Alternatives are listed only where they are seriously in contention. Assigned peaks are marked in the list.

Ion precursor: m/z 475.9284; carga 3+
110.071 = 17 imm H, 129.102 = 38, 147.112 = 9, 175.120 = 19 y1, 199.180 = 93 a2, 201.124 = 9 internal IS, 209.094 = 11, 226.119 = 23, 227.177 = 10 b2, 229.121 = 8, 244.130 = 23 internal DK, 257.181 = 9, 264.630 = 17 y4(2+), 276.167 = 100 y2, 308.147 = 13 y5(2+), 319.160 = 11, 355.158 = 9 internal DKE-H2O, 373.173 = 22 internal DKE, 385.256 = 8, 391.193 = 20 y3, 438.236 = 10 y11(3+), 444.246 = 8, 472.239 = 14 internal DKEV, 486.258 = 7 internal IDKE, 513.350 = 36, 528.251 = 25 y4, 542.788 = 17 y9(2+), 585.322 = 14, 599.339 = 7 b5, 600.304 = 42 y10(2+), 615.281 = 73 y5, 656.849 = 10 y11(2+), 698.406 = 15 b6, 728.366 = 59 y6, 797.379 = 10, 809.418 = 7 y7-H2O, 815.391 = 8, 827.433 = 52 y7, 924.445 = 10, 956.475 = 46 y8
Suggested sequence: LIDKEVISHDTR (confident)
Chemical formula: C61H104N18O21 | Error: +0.7 ppm | Source protein: NADH-cytochrome b5 reductase 3 (CYB5R3, P07514) | Position in protein: 47-58 | Measured neutral mass: 1424.763 Da | Stretches of unproven order: none

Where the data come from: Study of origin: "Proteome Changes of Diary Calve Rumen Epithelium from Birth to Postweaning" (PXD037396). The analysed material came from Bos taurus. The study follows how the rumen epithelium of dairy calves changes in protein make-up from birth to after weaning. Male Holstein calves were sampled at day 0, 30, 60 and 90 of age, five per age. Their rumen epithelium was profiled by label-free shotgun proteomics. Experimental condition: strain: Holstein; material: rumen epithelium. Digested with trypsin. Tandem mass spectra were obtained on Q Exactive HF by means of HCD fragmentation.